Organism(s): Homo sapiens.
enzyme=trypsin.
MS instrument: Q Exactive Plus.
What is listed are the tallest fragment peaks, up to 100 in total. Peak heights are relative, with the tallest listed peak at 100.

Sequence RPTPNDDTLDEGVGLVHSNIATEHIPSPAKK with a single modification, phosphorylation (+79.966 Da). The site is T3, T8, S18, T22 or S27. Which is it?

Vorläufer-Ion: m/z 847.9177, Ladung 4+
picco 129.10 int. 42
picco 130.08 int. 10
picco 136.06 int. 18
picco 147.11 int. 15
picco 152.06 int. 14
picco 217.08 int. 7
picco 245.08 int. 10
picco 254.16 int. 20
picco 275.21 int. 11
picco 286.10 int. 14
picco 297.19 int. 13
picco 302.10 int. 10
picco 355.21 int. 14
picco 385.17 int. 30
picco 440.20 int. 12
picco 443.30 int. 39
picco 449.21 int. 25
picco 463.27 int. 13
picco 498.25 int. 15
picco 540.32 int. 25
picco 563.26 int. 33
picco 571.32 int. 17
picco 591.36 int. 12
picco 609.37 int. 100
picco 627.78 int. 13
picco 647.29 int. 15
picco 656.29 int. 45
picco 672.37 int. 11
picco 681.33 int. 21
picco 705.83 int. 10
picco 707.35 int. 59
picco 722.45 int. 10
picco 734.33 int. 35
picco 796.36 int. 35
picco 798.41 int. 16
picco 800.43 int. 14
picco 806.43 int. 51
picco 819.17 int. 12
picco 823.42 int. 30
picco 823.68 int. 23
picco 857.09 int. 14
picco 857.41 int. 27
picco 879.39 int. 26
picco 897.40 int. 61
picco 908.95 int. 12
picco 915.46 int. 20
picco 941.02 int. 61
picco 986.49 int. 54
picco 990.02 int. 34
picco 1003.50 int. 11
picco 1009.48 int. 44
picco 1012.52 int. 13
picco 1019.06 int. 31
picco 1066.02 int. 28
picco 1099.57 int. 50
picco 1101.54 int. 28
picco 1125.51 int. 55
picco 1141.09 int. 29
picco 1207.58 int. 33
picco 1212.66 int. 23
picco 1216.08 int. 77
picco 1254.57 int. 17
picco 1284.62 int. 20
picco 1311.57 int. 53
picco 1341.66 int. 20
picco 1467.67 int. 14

On the basis of y_6 at 707.35 and b_25++ at 1341.66, the site that fits is S27, not T22. What is seen for y_6 at 707.35, b_19++ at 1009.48 and b_20++ at 1066.02 fits S27 and does not fit S18. y_6 at 707.35, b_8 at 897.40 and b_10 at 1125.51: consistent with S27, not with T8. The location is S27: RPTPNDDTLDEGVGLVHSNIATEHIPS[+79.9663]PAKK.

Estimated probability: 98%
Annotation: 129.10 = y_1-H2O | 130.08 = y_1-NH3 | 147.11 = y_1 | 217.08 = int DT | 245.08 = int DE | 254.16 = b_2 | 275.21 = y_2 | 297.19 = int PAK | 302.10 = int DEG | 355.21 = b_3 | 440.20 = b_8-H2O++ | 443.30 = y_4 | 449.21 = b_8++ | 563.26 = b_10++ | 609.37 = y_6-H3PO4 | 627.78 = b_11++ | 647.29 = b_12-H2O++ | 656.29 = b_12++ | 681.33 = b_6 | 705.83 = b_13++ | 707.35 = y_6 | 722.45 = y_7-H3PO4 | 734.33 = b_14++ | 796.36 = b_7 | 806.43 = y_15-H3PO4++ | 823.42 = precursor-H3PO4++++ | 823.68 = precursor-H3PO4++++ isotope | 879.39 = b_8-H2O | 897.40 = b_8 | 908.95 = b_17++ | 941.02 = y_18-H3PO4++ | 990.02 = y_18++ | 1009.48 = b_19++ | 1019.06 = y_20-H3PO4++ | 1066.02 = b_20++ | 1101.54 = b_21++ | 1125.51 = b_10 | 1141.09 = y_22-H3PO4++ | 1207.58 = b_23-H2O++ | 1254.57 = b_11 | 1311.57 = b_12 | 1341.66 = b_25++ | 1467.67 = b_14